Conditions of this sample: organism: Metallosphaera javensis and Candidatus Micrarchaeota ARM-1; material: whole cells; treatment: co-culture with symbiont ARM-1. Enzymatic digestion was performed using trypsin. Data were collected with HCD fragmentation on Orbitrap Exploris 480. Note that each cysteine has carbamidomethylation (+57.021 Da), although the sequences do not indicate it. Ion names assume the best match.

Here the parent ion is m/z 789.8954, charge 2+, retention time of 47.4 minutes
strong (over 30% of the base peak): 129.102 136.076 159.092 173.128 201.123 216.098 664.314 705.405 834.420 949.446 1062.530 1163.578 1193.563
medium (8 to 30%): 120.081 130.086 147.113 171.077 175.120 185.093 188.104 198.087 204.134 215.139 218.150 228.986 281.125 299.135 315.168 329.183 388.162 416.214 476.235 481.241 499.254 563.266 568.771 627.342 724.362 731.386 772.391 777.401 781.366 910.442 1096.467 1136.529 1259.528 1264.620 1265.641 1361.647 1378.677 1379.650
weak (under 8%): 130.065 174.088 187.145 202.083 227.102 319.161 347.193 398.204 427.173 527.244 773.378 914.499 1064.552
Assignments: 129.102 = y1-H2O, 130.086 = y1-NH3, 147.113 = y1, 173.128 = a2, 187.145 = int(TL-CO), 188.104 = int(NT-CO), 198.087 = int(NT-H2O), 201.123 = b2, 215.139 = int(TL), 216.098 = int(NT), 218.150 = y2, 315.168 = b3, 329.183 = y3-H2O, 347.193 = y3, 398.204 = b4-H2O, 416.214 = b4, 476.235 = y4, 499.254 = b5-H2O, 563.266 = y5, 664.314 = y6, 777.401 = y7, 834.420 = y8, 949.446 = y9, 1062.530 = y10, 1163.578 = y11, 1264.620 = y12, 1361.647 = b13, 1378.677 = y13
First choice: SLNTTLN[Deamidated]GLTSEEAK
Certainty: secure, 99%
Formula: C65H111N17O28
Monoisotopic mass: 1577.7784 Da
Intensity explained: 58%
Backbone bonds with an ion: 13 of 14
Neutral mass: 1577.776 Da